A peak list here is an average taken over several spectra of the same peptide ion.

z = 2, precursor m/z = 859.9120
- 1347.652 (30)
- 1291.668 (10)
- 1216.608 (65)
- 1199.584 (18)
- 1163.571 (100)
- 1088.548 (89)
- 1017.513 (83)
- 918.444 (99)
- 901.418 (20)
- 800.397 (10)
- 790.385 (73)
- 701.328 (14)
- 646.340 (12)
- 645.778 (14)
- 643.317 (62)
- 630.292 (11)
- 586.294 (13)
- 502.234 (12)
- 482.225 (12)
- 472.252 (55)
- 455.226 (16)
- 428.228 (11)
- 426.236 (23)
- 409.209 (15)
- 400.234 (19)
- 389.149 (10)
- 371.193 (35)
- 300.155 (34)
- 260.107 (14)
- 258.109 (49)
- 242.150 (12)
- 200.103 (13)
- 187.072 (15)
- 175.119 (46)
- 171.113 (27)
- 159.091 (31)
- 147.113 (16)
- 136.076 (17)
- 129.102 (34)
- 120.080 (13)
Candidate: LGEAMQ[+0.9840]AVQFGNPAER
ID confidence: 99%
Calculated mass: 1717.8094 Da; Share of listed intensity explained: 63%; Protein match: Lactaldehyde dehydrogenase (aldA, P25553); Location: 305-320; Species: Escherichia coli; Order taken from the database: L1-G2, P13-E15
Assignments:
imm. F: 120.080
b2: 171.113
y1: 175.119
internal GE: 187.072
internal GEA: 258.109
b3: 300.155
b4: 371.193
internal GEAM: 389.149
y4-NH3: 455.226
y4: 472.252
b5: 502.234
y5: 586.294
y6: 643.317
y13-H2O^2: 701.328
y7: 790.385
y8-NH3: 901.418
y8: 918.444
y9: 1017.513
y10: 1088.548
y11-H2O: 1199.584

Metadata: The sample analysed here came from Escherichia coli. Fragmentation | HCD.